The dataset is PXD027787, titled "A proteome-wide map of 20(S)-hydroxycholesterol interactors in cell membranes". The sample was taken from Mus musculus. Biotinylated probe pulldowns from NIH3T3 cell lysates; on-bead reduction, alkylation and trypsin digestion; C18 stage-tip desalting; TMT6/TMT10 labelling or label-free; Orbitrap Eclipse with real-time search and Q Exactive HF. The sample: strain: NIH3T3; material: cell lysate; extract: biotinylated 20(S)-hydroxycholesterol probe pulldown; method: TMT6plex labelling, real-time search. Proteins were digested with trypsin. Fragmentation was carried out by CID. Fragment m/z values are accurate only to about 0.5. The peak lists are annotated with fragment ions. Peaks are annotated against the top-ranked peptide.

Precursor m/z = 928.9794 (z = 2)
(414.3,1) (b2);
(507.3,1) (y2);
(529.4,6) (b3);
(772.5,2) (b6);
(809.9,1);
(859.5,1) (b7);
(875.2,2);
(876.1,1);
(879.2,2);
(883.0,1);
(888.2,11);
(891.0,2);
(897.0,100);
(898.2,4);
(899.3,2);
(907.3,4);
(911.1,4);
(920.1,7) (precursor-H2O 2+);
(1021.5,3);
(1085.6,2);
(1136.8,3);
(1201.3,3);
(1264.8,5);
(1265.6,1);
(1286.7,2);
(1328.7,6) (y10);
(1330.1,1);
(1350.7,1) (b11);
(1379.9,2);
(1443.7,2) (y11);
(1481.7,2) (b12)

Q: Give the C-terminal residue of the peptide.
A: Lysine, written K.

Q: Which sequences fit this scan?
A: [TMT6plex]-ALDSGVSTM[Oxidation]NEMK[TMT6plex] [0.98]